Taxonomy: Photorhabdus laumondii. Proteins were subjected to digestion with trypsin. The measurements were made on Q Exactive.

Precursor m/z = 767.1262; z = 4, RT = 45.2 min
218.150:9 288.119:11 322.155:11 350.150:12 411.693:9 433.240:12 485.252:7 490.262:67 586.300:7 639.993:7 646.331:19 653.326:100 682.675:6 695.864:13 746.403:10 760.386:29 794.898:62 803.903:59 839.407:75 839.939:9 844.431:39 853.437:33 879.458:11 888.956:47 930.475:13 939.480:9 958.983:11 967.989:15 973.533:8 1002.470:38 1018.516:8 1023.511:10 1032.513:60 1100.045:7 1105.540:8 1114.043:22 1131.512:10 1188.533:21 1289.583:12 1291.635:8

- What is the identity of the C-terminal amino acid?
  Lysine, symbol K.

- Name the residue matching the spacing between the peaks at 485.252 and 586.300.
  The residue matching the gap of 101.048 is threonine (T), residue mass 101.048.

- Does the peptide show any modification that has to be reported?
  No, nothing to report.

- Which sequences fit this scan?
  {"SFIHTHRPSLDVESVATGEYWYGSQAK": "very high, 99%"}

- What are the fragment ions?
  218.150,y2
288.119,internal TGE
322.155,internal YW-CO
350.150,internal YW
411.693,y7-NH3(2+)
433.240,y4
485.252,b4
490.262,y5
586.300,b5
646.331,b11(2+)
653.326,y6
695.864,b12(2+)
760.386,b13(2+)
794.898,b14-H2O(2+)
803.903,b14(2+)
839.407,y7
844.431,b15-H2O(2+)
853.437,b15(2+)
879.458,b7
888.956,b16(2+)
930.475,b17-H2O(2+)
939.480,b17(2+)
958.983,b18-H2O(2+)
967.989,b18(2+)
1002.470,y8
1023.511,b19-H2O(2+)
1032.513,b19(2+)
1105.540,b20-NH3(2+)
1114.043,b20(2+)
1131.512,y9
1188.533,y10
1289.583,y11

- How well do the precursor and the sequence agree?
  m/z calculated: 767.1243. Resulting error: +2.5 ppm.

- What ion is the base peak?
  What appears at m/z 653.326 is y6, namely the last 6 residues (YGSQAK), charge 1+.

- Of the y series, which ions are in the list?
  y2, y4, y5, y6, y7, y8, y9, y10 and y11.

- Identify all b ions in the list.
  b4, b5, b7, b11, b12, b13, b14, b15, b16, b17, b18, b19 and b20.